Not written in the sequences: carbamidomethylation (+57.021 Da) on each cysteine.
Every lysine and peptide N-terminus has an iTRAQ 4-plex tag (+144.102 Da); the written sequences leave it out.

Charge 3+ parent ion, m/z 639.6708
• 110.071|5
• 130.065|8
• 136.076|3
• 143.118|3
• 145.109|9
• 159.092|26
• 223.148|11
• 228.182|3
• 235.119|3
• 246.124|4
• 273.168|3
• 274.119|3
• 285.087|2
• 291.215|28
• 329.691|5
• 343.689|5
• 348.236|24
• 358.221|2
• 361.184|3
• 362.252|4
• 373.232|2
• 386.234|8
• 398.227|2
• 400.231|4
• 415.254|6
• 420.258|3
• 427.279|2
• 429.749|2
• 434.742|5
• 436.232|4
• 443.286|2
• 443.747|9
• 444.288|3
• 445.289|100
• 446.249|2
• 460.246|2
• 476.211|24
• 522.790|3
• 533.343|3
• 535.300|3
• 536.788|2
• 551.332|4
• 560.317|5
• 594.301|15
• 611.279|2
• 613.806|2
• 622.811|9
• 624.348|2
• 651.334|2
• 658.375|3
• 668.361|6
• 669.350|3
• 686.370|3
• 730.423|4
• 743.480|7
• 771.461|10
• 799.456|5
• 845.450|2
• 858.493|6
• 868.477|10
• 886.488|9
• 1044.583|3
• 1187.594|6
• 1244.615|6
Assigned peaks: 145.109: intact tag, 159.092: Imm-W, 223.148: y(3)^2+, 246.124: int. SW-28, 274.119: int. SW, 291.215: y(1), 343.689: b(5)^2+, 348.236: y(2), 398.227: b(2)-17, 400.231: b(6)^2+, 415.254: b(2), 427.279: y(3)-18, 434.742: b(7)-18^2+, 443.747: b(7)^2+, 445.289: y(3), 536.788: b(8)^2+, 560.317: y(4), 594.301: b(9)^2+, 613.806: b(10)-18^2+, 622.811: b(10)^2+, 651.334: y(11)-17^2+, 658.375: a(5), 668.361: b(5)-18, 669.350: b(5)-17, 686.370: b(5), 730.423: y(6), 771.461: a(6), 799.456: b(6), 845.450: y(7), 858.493: a(7), 868.477: b(7)-18, 886.488: b(7), 1187.594: b(9), 1244.615: b(10)
Assignment: NRPSSISWDGLDPGK
Assignment confidence: high, 99%
PTMs: only the fixed ones | Error: -4.7 ppm | Explained intensity: 73% | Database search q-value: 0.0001 | Source protein: Phosphatidylethanolamine-binding protein 1 (Pebp1, P70296) | Position in protein: 48-62 | Species: Mus musculus | Neutral mass: 1915.991 Da | Specificity: one end was not made by the enzyme

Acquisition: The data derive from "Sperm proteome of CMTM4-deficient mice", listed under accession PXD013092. Taxonomy: Mus musculus. Sample conditions: material: sperm; itraq mix: Cmtm4 knockout and wild type. Peptides were produced with trypsin as the protease. The peptides were measured on Q Exactive.